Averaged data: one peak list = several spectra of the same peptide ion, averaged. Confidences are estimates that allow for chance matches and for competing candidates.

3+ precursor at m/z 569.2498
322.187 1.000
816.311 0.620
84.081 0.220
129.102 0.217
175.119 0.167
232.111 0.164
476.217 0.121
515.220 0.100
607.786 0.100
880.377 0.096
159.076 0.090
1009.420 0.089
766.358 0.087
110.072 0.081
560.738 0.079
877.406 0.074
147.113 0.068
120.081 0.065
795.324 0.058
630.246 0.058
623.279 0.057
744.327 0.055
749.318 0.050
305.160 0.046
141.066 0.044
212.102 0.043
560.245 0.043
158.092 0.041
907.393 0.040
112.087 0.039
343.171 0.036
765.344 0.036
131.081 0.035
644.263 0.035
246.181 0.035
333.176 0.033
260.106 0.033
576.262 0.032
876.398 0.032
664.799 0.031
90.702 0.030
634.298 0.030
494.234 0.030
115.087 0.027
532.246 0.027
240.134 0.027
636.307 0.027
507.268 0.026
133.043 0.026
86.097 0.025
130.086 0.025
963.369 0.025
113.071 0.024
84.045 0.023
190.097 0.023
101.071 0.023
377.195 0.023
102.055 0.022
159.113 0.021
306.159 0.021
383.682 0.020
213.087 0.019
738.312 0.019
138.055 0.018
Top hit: GTAM(+15.99)N(+0.98)PVDHPHGGGEGR, fairly confident
Organism: Escherichia coli
Order not fixed by the main ion series: G1-T2, A3-N5, P6-H9, P10-H11, G12-G16
Matched peaks: {"84.045": "E-H2O immonium", "102.055": "E immonium", "110.072": "H immonium", "112.087": "R-NH3 immonium", "131.081": "a2", "141.066": "b2-H2O", "158.092": "y1-NH3", "159.076": "b2", "175.119": "y1", "212.102": "b3-H2O", "343.171": "y3-H2O", "383.682": "y8++", "515.220": "y6-NH3", "532.246": "y6", "607.786": "y12++", "766.358": "y8"}

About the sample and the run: The origin of the sample is Escherichia coli. MS/MS fragmentation: HCD.